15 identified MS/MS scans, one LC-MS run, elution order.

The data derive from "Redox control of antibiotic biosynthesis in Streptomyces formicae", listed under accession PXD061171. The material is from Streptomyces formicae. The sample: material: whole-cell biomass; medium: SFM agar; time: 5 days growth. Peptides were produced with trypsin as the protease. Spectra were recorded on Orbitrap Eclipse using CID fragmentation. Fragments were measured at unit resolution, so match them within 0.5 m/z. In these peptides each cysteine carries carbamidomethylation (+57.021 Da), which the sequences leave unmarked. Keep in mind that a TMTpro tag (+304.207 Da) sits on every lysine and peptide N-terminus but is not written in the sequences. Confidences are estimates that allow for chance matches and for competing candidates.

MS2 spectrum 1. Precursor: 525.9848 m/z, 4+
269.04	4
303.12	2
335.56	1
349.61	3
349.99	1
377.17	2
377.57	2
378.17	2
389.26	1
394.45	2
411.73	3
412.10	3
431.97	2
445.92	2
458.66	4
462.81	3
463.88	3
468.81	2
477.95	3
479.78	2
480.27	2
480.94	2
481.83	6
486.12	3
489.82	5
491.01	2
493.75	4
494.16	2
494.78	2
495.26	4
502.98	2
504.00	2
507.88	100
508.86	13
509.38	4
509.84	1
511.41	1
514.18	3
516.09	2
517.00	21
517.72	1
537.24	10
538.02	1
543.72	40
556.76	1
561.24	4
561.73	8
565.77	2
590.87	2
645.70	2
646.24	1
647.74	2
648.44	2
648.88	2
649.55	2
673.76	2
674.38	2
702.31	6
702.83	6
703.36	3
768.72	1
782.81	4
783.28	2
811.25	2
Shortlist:
1. QGAHGGGCTCGGCPHGAR [99%]
Identified fragments: y3 +GAR (303.12) | y5 +PH (537.24) | y9++ (486.12) | y14++ (702.31) | b3 +QGA (561.24) | b13++ (782.81)

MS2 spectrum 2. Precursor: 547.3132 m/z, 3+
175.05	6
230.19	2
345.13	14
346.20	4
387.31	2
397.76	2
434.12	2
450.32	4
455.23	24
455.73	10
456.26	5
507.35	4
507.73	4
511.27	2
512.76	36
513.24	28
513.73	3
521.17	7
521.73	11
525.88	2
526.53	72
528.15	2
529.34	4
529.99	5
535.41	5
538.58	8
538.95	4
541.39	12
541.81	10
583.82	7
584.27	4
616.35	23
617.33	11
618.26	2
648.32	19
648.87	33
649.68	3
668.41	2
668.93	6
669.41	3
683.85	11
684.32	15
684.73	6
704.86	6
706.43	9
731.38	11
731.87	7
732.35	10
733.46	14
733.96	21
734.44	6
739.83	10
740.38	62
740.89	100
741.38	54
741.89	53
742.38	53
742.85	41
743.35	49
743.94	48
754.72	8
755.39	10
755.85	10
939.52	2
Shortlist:
1. GKDDAAEAVR [90%]
Identified fragments: y1 +R (175.05) | y3 +AV (345.13) | y6 +AAE (616.35) | y7 +D (731.38) | b2++ +GK (397.76) | b3++ +D (455.23) | b4++ +D (512.76) | b6++ +AA (583.82) | b7++ +E (648.32) | b8++ +A (684.32) | b9++ +V (733.46) | parent-H2O+++ (541.39) | y6 iso1 (617.33)

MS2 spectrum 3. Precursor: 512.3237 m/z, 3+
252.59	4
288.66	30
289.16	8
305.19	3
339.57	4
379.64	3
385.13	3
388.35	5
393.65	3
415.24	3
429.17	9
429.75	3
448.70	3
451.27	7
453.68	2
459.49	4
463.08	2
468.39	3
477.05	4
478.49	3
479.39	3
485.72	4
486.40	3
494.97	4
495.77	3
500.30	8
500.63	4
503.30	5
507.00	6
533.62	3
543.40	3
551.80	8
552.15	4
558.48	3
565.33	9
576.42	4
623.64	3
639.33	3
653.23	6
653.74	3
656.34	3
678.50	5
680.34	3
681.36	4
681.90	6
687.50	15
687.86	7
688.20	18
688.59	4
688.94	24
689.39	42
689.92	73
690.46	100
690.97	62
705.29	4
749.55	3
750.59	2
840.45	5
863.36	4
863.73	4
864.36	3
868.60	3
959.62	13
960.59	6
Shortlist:
1. RDPLALNK [90%]
Identified fragments: y1 +K (451.27) | y2 +N (565.33) | y3 +L (678.50) | y4 +A (749.55) | y6 +PL (959.62) | b2 +RD (576.42) | b2++ (288.66) | b5++ +PLA (429.17) | b3-NH3 (656.34) | y6 iso1 (960.59)

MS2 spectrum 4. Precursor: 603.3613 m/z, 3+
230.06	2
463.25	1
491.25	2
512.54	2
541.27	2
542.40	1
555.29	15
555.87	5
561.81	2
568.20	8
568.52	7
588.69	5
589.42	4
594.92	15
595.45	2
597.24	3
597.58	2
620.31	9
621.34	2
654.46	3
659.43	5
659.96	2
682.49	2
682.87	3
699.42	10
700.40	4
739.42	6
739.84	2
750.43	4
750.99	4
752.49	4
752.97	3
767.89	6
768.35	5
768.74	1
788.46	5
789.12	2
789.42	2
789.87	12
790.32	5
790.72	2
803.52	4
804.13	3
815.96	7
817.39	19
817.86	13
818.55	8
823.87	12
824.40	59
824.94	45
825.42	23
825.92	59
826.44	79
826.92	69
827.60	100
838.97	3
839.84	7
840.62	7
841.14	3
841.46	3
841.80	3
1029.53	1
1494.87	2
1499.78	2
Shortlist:
1. WEGKPTGLGVR [90%]
Identified fragments: y7 (699.42) | b2 +WE (620.31) | b4++ +GK (555.29) | b6++ +PT (654.46) | b7++ +G (682.87) | b8++ +L (739.42) | b9++ +G (767.89) | b10++ +V (817.39) | y9++ or b5-H2O++ (594.92) | b2 iso1 (621.34) | y7 iso1 (700.40)

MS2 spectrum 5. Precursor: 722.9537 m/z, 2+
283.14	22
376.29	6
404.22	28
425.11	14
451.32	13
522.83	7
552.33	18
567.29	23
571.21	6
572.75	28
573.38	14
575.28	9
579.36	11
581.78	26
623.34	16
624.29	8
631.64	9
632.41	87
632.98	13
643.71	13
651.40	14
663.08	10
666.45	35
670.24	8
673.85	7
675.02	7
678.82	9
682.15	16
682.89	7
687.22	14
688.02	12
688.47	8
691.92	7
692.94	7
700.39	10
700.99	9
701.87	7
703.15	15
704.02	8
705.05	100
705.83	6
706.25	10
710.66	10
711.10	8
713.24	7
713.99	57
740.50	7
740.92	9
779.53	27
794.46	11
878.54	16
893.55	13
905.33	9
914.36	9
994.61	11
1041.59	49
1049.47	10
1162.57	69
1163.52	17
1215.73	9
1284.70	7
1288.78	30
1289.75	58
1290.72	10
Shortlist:
1. VYVGAVTK [99%]
Identified fragments: y1 +K (451.32) | y2 +T (552.33) | y3 +V (651.40) | y5 +GA (779.53) | y6 +V (878.54) | y7 +Y (1041.59) | b1 +V (404.22) | b2 +Y (567.29) | b3 +V (666.45) | b5 +GA (794.46) | b6 +V (893.55) | b7 +T (994.61) | a1 (376.29) | parent-H2O++ (713.99)

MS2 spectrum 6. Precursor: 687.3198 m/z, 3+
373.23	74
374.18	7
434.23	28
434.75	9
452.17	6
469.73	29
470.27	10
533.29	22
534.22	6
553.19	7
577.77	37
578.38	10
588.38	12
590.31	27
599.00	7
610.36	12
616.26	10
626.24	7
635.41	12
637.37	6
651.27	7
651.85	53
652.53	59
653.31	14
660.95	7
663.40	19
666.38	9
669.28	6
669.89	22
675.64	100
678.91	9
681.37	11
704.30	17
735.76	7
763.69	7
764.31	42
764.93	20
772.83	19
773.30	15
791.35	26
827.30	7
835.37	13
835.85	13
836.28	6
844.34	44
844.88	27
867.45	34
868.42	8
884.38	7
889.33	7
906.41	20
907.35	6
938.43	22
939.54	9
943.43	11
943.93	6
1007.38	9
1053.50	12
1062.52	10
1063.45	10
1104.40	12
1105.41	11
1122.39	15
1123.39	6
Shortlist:
1. FGTAWADTDSNGCPTR [99%]
Identified fragments: y3 +PTR (373.23) | y4 +C (533.29) | y5 +G (590.31) | y6 +N (704.30) | y7 +S (791.35) | y8 +D (906.41) | y9 +T (1007.38) | y10 +D (1122.39) | b1 +F (452.17) | b3 +GT (610.36) | b4 +A (681.37) | b5 +W (867.45) | b6 +A (938.43) | b7 +D (1053.50) | b8++ +T (577.77) | b9++ +D (635.41) | b10++ +S (678.91) | b11++ +N (735.76) | b12++ +G (764.31) | b13++ +C (844.34) | b15++ +PT (943.43) | y7-H2O (773.30) | y8-NH3 (889.33) | y10-H2O (1104.40) | y11-H2O++ (588.38) | b4-H2O (663.40) | b10-H2O++ (669.89) | b13-H2O++ (835.37) | y3 iso1 (374.18) | y4 iso1 (534.22) | b5 iso1 (868.42) | y8 iso1 (907.35) | b6 iso1 (939.54) | y10-H2O iso1 (1105.41) | y10 iso1 (1123.39)

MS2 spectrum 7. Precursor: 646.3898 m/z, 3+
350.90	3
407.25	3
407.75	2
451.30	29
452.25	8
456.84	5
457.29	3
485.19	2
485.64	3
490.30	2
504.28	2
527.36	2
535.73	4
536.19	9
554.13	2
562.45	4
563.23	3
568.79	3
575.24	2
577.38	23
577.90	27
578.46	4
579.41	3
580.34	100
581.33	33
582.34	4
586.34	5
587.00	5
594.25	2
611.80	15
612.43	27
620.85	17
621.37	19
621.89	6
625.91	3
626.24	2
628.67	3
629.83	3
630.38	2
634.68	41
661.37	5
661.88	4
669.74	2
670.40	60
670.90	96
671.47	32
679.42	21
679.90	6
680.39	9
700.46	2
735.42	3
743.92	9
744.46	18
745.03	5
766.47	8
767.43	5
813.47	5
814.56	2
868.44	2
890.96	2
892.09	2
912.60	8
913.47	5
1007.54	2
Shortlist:
1. GQPILVGTTSVEK [99%]
Identified fragments: y1 +K (451.30) | y2 +E (580.34) | y3 +V (679.42) | y4 +S (766.47) | b2 +GQ (490.30) | b4 +PI (700.46) | b5 +L (813.47) | b6 +V (912.60) | b6++ (456.84) | b8++ +GT (536.19) | b9++ +T (586.34) | b12++ +SVE (743.92) | y2-H2O (562.45) | y3-H2O (661.37) | b9-H2O++ (577.38) | b10-H2O++ (620.85) | b11-H2O++ (670.40) | y1 iso1 (452.25) | y2 iso1 (581.33) | y4 iso1 (767.43) | b5 iso1 (814.56) | b6 iso1 (913.47)

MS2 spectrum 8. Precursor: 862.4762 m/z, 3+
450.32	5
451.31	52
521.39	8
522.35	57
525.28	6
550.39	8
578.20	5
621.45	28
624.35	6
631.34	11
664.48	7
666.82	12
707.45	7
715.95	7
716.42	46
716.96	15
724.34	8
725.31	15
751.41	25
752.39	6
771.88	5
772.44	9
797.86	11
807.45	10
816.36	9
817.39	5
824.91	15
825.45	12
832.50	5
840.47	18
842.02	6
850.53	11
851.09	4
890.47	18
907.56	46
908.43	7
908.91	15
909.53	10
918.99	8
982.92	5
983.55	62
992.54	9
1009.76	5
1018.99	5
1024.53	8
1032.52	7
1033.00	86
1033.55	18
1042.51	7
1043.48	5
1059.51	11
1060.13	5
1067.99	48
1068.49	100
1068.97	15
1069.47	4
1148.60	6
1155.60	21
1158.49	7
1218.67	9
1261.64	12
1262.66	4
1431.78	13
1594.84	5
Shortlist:
1. SQIAQSTQIWNSSVSNVK [90%]
Identified fragments: y1 +K (451.31) | y2 +V (550.39) | y3 +N (664.48) | y4 +S (751.41) | y5 +V (850.53) | y7 +SS (1024.53) | y16++ (1033.55) | b8 (1148.60) | b9 +I (1261.64) | b9++ (631.34) | b10++ +W (724.34) | b17++ (1068.49) | b11-H2O++ (772.44) | b14-H2O++ (908.91) | a7 (992.54) | b12++ or y12-H2O++ (824.91) | b17-H2O++ or b17-NH3++ (1059.51) | y4 iso1 (752.39) | b9 iso1 (1262.66)

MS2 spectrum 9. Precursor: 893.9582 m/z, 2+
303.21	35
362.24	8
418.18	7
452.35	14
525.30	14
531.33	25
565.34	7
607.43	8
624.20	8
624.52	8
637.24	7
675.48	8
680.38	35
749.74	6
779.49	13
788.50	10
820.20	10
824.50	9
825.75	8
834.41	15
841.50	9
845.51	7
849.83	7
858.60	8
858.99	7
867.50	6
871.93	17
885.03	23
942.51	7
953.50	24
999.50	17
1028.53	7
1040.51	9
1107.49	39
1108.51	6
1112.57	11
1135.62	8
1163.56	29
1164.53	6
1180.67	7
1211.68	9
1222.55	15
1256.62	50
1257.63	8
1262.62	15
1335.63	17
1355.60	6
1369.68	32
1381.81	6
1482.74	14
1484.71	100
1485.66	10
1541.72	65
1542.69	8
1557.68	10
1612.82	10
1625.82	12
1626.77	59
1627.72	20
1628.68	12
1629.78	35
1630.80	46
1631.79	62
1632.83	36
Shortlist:
1. GYVSLESLTDDQR [99%]
Identified fragments: y2 +QR (303.21) | y3 +D (418.18) | y7 (834.41) | y10 +SLE (1163.56) | y11 +V (1262.62) | b1 +G (362.24) | b2 +Y (525.30) | b3 +V (624.52) | b5 +SL (824.50) | b6 +E (953.50) | b7 +S (1040.51) | b10 +LTD (1369.68) | b11 +D (1484.71) | b12 +Q (1612.82) | b8-H2O (1135.62) | parent-H2O++ (885.03) | y10 iso1 (1164.53) | b11 iso1 (1485.66)

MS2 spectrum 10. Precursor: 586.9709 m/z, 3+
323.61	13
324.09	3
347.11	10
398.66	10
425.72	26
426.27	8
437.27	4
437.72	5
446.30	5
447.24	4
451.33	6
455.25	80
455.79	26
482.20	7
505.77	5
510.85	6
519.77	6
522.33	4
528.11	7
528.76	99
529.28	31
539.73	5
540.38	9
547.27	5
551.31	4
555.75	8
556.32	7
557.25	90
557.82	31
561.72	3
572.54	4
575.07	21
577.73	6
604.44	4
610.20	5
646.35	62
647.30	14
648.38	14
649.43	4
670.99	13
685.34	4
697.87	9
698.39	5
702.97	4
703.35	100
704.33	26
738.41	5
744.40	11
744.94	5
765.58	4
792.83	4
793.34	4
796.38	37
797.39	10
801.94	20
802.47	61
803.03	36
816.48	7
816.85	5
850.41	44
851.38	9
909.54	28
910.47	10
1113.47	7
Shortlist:
1. AAYADLFGPTTGDR [99%]
Identified fragments: y3 +GDR (347.11) | y6 +PTT (646.35) | y6++ (323.61) | y7 +G (703.35) | y8 +F (850.41) | y8++ (425.72) | y9++ +L (482.20) | y10++ +D (539.73) | b5 (796.38) | b6 +L (909.54) | b6++ (455.25) | b7++ +F (528.76) | b8++ +G (557.25) | y7-H2O (685.34) | b7-H2O++ (519.77) | b11-H2O++ (697.87) | y6 iso1 (647.30) | y7 iso1 (704.33) | b5 iso1 (797.39) | y8 iso1 (851.38) | b6 iso1 (910.47)

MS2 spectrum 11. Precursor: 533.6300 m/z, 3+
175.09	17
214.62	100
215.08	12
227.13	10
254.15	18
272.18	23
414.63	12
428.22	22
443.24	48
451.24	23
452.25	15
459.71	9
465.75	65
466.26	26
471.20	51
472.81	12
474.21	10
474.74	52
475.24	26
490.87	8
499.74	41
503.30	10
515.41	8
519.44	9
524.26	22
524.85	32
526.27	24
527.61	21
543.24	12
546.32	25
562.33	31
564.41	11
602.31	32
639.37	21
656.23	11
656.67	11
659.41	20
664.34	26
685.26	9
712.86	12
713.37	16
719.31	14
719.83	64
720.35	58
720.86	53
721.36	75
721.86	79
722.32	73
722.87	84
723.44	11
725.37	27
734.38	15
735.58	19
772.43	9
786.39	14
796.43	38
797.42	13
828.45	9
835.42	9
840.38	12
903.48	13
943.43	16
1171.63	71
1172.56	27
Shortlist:
1. WAYAFIDRPR [99%]
Identified fragments: y1 +R (175.09) | y2 +P (272.18) | y3 +R (428.22) | y3++ (214.62) | y4 +D (543.24) | y8++ (519.44) | b2 +WA (562.33) | b3 +Y (725.37) | b4 +A (796.43) | b5 +F (943.43) | b7 +ID (1171.63) | b8++ +R (664.34) | b9++ +P (713.37) | y2-H2O (254.15) | y4-NH3 (526.27) | b4 iso1 (797.42) | b7 iso1 (1172.56)

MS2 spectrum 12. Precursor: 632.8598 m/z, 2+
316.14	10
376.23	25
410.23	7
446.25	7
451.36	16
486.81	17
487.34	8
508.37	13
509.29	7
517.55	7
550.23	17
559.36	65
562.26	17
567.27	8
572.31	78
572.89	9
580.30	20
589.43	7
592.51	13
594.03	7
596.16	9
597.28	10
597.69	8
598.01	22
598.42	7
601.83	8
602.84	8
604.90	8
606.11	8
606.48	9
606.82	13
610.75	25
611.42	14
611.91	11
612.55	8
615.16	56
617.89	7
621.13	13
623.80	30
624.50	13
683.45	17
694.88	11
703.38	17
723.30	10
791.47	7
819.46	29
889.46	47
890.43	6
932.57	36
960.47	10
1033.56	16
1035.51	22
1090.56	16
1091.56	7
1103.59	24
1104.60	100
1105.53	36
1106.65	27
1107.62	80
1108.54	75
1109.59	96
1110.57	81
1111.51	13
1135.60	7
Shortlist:
1. AWAWLTGR [99%]
Identified fragments: y4 (446.25) | y6 +AW (703.38) | y7 +W (889.46) | b1 +A (376.23) | b2 +W (562.26) | b4 +AW (819.46) | b5 +L (932.57) | b6 +T (1033.56) | b7 +G (1090.56) | y3-NH3 (316.14) | a4 (791.47) | parent-H2O++ (623.80) | y7 iso1 (890.43) | b7 iso1 (1091.56)

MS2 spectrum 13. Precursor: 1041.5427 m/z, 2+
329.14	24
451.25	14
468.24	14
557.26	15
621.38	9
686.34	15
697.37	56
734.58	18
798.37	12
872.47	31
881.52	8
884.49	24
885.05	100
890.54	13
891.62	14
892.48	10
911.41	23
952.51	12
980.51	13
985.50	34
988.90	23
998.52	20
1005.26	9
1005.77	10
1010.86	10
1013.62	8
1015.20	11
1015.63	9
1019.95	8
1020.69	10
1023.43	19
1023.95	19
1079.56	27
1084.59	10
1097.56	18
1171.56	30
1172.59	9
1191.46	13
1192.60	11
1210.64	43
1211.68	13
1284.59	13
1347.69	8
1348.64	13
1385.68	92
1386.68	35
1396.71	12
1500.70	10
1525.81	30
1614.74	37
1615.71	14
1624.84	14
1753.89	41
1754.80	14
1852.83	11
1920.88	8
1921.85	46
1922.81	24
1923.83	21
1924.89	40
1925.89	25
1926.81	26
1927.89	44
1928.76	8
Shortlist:
1. YNDTLSVIWEVEPGR [99%]
Identified fragments: y3 +PGR (329.14) | y5 +VE (557.26) | y6 +E (686.34) | y7 +W (872.47) | y8 +I (985.50) | y9 +V (1084.59) | y10 +S (1171.56) | y11 +L (1284.59) | y12 +T (1385.68) | y13 +D (1500.70) | y14 +N (1614.74) | b1 +Y (468.24) | b3 +ND (697.37) | b4 +T (798.37) | b5 +L (911.41) | b6 +S (998.52) | b7 +V (1097.56) | b8 +I (1210.64) | b9 +W (1396.71) | b10 +E (1525.81) | b11 +V (1624.84) | b12 +E (1753.89) | b6-H2O (980.51) | b7-H2O (1079.56) | y10 iso1 (1172.59) | b8 iso1 (1211.68) | y12 iso1 (1386.68) | y14 iso1 (1615.71) | b12 iso1 (1754.80)

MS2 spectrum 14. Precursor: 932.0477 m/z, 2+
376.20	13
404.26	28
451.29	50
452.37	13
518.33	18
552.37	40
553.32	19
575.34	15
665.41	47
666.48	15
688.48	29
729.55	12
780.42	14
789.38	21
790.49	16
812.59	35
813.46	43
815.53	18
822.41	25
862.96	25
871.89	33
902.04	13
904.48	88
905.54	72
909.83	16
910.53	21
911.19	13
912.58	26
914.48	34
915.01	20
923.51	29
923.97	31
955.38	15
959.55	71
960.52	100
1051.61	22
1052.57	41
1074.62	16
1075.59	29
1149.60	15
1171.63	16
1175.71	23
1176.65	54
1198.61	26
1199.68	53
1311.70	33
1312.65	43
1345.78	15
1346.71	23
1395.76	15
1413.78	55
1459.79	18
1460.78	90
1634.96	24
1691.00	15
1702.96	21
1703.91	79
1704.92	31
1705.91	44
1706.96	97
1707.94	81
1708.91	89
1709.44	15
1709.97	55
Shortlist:
1. VNGLTDFFLTK [99%]
Identified fragments: y1 +K (451.29) | y2 +T (552.37) | y3 +L (665.41) | y4 +F (812.59) | y5 +F (959.55) | y6 +D (1074.62) | y7 +T (1175.71) | y9 +GL (1345.78) | y10 +N (1459.79) | b1 +V (404.26) | b2 +N (518.33) | b3 +G (575.34) | b4 +L (688.48) | b5 +T (789.38) | b6 +D (904.48) | b7 +F (1051.61) | b8 +F (1198.61) | b9 +L (1311.70) | b10-NH3 (1395.76) | a1 (376.20) | parent-NH3++ (923.97) | y1 iso1 (452.37) | y2 iso1 (553.32) | y3 iso1 (666.48)

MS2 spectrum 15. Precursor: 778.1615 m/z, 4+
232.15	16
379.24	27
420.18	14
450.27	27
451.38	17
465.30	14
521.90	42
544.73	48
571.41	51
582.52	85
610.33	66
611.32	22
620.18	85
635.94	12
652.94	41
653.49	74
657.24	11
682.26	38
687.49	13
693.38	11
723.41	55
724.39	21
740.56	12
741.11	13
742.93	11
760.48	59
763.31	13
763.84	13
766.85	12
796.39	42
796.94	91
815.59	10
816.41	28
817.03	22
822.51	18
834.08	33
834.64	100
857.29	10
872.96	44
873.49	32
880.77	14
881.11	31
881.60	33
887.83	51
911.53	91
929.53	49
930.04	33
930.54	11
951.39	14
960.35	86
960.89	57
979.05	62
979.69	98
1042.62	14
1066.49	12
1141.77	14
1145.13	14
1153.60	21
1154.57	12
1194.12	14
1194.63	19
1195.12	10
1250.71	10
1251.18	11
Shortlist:
1. EICDKYDVLLVSDEVICAFGR [99%]
Identified fragments: y2 +GR (232.15) | y3 +F (379.24) | y4 +A (450.27) | y5 +C (610.33) | y6 +I (723.41) | y8 +EV (951.39) | y9 +D (1066.49) | y10 +S (1153.60) | b7++ (766.85) | b8++ +V (816.41) | b9++ +L (872.96) | b10++ +L (929.53) | b11++ +V (979.05) | b15++ (1194.63) | b16++ +I (1250.71) | y7 or b4 (822.51) | y5 iso1 (611.32) | y6 iso1 (724.39) | y10 iso1 (1154.57)